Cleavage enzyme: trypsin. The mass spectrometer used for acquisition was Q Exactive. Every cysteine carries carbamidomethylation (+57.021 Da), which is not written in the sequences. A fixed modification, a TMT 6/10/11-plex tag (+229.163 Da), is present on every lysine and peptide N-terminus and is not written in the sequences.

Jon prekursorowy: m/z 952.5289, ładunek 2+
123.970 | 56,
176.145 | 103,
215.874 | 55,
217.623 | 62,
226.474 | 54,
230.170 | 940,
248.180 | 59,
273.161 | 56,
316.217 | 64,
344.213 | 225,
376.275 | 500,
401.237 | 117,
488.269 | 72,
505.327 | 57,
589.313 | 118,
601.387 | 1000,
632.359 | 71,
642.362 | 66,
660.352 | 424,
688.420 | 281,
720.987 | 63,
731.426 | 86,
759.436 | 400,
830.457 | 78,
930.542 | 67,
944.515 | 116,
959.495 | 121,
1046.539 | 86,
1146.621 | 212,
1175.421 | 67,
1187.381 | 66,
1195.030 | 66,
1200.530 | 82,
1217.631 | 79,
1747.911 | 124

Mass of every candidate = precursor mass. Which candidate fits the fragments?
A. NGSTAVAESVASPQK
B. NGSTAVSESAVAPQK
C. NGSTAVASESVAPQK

A (NGSTAVAESVASPQK). How many b and y ions match? 11 for A, 7 for B and 9 for C.

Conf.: 99%
Ion assignments: 230.170: intact tag, 316.217: a1, 344.213: b1, 376.275: y1, 401.237: b2, 488.269: b3, 589.313: b4, 601.387: y3, 632.359: a5, 660.352: b5, 688.420: y4, 830.457: b7, 959.495: b8, 1046.539: b9